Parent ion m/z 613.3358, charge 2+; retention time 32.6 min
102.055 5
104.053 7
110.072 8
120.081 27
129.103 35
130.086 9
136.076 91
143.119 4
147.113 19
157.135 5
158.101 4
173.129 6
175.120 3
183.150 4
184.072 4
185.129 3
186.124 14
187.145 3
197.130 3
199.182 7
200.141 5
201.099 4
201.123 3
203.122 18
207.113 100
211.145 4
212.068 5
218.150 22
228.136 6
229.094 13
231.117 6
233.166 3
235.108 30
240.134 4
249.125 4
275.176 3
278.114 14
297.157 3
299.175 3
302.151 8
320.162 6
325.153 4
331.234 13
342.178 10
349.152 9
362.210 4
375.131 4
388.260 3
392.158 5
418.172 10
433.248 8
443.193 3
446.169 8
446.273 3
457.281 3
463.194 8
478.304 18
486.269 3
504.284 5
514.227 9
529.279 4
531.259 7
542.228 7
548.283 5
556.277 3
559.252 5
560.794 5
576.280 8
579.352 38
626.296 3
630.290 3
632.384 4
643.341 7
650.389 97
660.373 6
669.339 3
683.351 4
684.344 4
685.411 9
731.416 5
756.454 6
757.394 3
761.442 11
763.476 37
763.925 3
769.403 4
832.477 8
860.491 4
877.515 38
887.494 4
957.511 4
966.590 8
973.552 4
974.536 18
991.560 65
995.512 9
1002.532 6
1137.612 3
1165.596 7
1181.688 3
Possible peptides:
1. AYNNLATFLAK: 99%
PTMs: none
Theoretical neutral mass: 1224.6503 Da
Precursor mass error: +5.5 ppm
Intensity explained: 72%
Backbone bonds with an ion: 9 of 10
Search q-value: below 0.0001
Source protein: TPR repeat (MMP0873, Q6LYW2)
Observed mass: 1224.657 Da
Explained peaks: 207.113: a2 | 650.389: y6 | 136.076: imm Y | 991.560: y9 | 877.515: y8 | 579.352: y5 | 763.476: y7 | 129.103: y1-18 | 235.108: b2 | 120.081: imm F | 218.150: y2 | 147.113: y1 | 478.304: y4 | 974.536: y9-17 | 278.114: internal YN | 331.234: y3 | 229.094: internal NN | 342.178: internal NNL | 130.086: y1-17 | 349.152: b3 | 576.280: b5 | 433.248: internal LATF | 463.194: b4 | 302.151: internal ATF-18 | 446.169: b4-17 | 320.162: internal ATF | 228.136: internal NL | 200.141: y2-18 | 559.252: b5-17 | 548.283: a5 | 392.158: internal YNN | 157.135: internal LA-28 | 201.099: internal NN-28 | 632.384: y6-18 | 973.552: y9-18 | 860.491: y8-17 | 249.125: internal TF | 362.210: internal TFL | 630.290: b6-17 | 185.129: internal LA | 201.123: y2-17 | 299.175: internal NLA

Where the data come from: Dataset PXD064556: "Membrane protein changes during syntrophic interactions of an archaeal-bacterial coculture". Species listed for the study: Nitratidesulfovibrio vulgaris str. Hildenborough and Methanococcus maripaludis S2. Sample details: treatment: monoculture; material: whole cells; medium: CCMA medium, anaerobic, 37 °C; time: stationary phase. Digestion: trypsin. How were the spectra acquired? On Orbitrap Exploris 480, using HCD.